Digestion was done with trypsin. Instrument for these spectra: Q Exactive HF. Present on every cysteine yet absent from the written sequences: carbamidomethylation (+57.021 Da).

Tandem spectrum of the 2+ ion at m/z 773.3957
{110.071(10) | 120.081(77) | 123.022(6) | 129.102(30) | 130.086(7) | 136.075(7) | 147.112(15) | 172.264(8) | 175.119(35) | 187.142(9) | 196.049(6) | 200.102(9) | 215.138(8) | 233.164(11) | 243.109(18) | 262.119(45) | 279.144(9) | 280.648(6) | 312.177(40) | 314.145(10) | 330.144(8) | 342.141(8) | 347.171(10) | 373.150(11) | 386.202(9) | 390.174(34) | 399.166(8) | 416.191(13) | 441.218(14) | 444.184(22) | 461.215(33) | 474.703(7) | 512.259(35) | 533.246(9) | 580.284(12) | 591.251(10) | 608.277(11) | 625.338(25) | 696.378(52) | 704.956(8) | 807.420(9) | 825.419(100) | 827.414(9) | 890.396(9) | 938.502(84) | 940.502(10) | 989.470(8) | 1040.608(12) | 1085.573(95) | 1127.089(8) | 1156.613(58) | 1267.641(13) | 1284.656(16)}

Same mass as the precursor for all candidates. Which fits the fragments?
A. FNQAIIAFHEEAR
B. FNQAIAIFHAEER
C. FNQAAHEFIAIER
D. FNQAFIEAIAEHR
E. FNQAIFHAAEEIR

D fits best.

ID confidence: confident
Identified fragments:
m/z 175.119: y1
m/z 312.177: y2
m/z 441.218: y3
m/z 512.259: y4
m/z 625.338: y5
m/z 696.378: y6
m/z 825.419: y7
m/z 938.502: y8
m/z 1085.573: y9
m/z 1156.613: y10
m/z 1284.656: y11
m/z 262.119: b2
m/z 390.174: b3
m/z 461.215: b4
m/z 608.277: b5
m/z 807.420: y7-H2O
m/z 1267.641: y11-NH3
m/z 373.150: b3-NH3
m/z 444.184: b4-NH3
m/z 591.251: b5-NH3
m/z 580.284: a5
m/z 200.102: internal-QA
m/z 243.109: internal-NQ
m/z 314.145: internal-NQA
m/z 347.171: internal-QAF
m/z 110.071: imm H
m/z 120.081: imm F